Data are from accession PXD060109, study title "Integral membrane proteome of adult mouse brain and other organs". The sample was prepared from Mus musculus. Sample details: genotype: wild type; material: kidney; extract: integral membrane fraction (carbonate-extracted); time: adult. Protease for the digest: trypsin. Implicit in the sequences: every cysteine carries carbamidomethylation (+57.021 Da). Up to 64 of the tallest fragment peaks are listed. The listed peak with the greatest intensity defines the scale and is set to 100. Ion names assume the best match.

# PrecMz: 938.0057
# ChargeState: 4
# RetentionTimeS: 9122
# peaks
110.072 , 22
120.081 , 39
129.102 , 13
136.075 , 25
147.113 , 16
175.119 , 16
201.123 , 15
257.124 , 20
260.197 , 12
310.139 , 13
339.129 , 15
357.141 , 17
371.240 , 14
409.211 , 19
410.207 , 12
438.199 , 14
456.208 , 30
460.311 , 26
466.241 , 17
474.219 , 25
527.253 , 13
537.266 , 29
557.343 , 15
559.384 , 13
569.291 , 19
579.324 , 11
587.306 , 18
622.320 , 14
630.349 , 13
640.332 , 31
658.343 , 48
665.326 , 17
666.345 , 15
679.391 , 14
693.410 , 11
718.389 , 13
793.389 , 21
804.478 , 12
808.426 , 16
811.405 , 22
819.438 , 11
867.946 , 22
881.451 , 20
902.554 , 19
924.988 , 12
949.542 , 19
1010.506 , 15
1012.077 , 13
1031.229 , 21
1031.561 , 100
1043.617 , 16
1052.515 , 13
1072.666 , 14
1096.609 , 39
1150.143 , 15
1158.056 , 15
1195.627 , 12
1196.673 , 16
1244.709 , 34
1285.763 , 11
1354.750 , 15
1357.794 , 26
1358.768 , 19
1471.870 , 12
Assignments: y_1 +K (147.113), y_2 +I (260.197), y_4 +TV (460.311), y_5 +V (559.384), y_8 +TEL (902.554), y_10 +GL (1072.666), y_12 +GD (1244.709), y_13 +L (1357.794), y_13^2 (679.391), y_15^2 +HL (804.478), y_19^2 (1012.077), y_21^2 +YL (1150.143), y_28^3 (1031.229), b_5 (474.219), b_6 +L (587.306), b_7 +A (658.343), y_1-H2O (129.102), b_4-H2O (357.141), b_5-H2O (456.208), b_6-H2O (569.291), b_7-H2O (640.332), a_7 (630.349), int(PPD) (310.139), int(PPDV) (409.211), int(SIQH) (466.241), int(PPDVQ) (537.266), int(PPDVQQ) (665.326), Imm-H (110.072), Imm-Y (136.075)
Best match: N(+0.98)GTTVLAPPDVQQQYLSSIQHLLGDGLTELVTVIK, 0.90
Precursor mass error: +0.1 ppm
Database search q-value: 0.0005
Source protein: Peroxisomal biogenesis factor 3 (Pex3, Q9QXY9)
Position in protein: 150-184
Neutral mass: 3747.994 Da
Residues whose order the peaks leave open: N1-V5, P8-Q14, Y15-L16, S17-Q20, H21-L22, G24-D25, G26-L27, T28-L30, T32-V33